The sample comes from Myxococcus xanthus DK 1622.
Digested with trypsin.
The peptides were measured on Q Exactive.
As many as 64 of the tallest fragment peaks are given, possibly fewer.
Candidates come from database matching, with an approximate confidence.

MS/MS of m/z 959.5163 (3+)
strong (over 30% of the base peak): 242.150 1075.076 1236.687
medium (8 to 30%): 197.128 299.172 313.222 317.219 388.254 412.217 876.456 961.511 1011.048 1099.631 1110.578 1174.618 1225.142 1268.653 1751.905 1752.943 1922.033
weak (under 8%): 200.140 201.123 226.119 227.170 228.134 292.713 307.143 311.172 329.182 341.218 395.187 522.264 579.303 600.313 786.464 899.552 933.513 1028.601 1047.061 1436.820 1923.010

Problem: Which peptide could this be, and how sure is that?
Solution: GLAVSTGAAGAVGLGEESIHAELGEVLAGLK (prob. 0.99)

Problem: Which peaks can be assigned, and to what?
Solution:
  317.219 y3
  388.254 y4
  786.464 y8
  899.552 y9
  1028.601 y10
  1099.631 y11
  1236.687 y12
  1436.820 y14
  1751.905 y17
  876.456 y17^2+
  1922.033 y19
  961.511 y19^2+
  1011.048 y20^2+
  1075.076 y22^2+
  1110.578 y23^2+
  1174.618 y25^2+
  1225.142 y26^2+
  1268.653 y27^2+
  242.150 b3
  341.218 b4
  313.222 a4
  201.123 internal SI
  228.134 internal GAV
  299.172 internal AGAV

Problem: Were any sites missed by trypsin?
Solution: None present.